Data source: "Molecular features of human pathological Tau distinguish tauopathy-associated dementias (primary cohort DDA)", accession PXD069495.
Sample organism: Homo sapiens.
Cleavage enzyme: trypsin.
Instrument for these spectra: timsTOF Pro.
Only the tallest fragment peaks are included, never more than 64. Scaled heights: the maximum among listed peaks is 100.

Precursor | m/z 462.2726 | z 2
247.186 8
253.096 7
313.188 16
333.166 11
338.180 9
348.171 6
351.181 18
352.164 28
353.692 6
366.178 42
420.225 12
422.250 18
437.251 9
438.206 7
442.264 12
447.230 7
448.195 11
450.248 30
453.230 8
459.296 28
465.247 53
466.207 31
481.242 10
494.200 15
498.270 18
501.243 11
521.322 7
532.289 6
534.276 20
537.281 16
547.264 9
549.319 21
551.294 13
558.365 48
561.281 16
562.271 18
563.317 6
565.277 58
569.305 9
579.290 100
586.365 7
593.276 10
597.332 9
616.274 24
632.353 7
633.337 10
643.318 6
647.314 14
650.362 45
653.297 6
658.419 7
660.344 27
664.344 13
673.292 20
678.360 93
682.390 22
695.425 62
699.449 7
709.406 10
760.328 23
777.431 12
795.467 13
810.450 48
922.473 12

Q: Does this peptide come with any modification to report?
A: Modifications to report: none.

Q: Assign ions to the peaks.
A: 253.096 int(DH), 313.188 int(VNV), 338.180 a3, 348.171 b3-H2O, 351.181 int(HVN), 352.164 int(DHV), 366.178 b3, 437.251 a4, 442.264 y4-NH3, 447.230 b4-H2O, 450.248 int(HVNV), 459.296 y4, 465.247 b4, 466.207 int(DHVN), 551.294 a5, 558.365 y5, 561.281 b5-H2O, 562.271 b5-NH3, 579.290 b5, 650.362 a6, 660.344 b6-H2O, 678.360 b6, 695.425 y6, 777.431 b7, 810.450 y7

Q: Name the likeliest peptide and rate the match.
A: LDHVNVVK [near certain]

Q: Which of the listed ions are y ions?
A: y4, y5, y6 and y7.

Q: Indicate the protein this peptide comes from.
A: Calcium/calmodulin-dependent protein kinase kinase 1 (CAMKK1, Q8N5S9), residues 206 to 213.

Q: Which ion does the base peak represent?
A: m/z 579.290 = b5; the first 5 residues (LDHVN), charge 1+.